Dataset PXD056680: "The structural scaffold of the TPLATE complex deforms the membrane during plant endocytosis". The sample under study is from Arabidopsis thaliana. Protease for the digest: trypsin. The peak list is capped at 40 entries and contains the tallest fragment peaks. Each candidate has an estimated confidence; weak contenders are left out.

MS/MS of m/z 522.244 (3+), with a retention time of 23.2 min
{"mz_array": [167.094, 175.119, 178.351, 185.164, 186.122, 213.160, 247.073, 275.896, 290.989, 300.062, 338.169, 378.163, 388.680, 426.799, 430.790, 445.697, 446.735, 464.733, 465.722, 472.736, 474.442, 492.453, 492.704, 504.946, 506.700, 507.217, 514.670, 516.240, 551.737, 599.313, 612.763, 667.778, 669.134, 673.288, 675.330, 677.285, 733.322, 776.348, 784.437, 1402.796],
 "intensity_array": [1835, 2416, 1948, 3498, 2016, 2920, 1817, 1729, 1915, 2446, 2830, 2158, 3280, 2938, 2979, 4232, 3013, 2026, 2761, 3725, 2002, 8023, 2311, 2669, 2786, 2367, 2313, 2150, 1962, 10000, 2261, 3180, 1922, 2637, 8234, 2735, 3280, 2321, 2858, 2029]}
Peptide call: VLEHC[Carbamidomethyl]HNPDTQSK (0.90)
Modifications: carbamidomethylation on C5 | Calculated mass: 1563.7100 Da | Backbone bonds with an ion: 5 of 12 | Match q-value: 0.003 | Observed mass: 1563.710 Da
Ion assignments:
  675.330 y6
  338.169 y6^2
  733.322 y12^2
  213.160 b2
  776.348 b6
  388.680 b6^2
  445.697 b7^2
  551.737 b9^2
  667.778 y11-18^2
  185.164 a2
  516.240 prec-18^3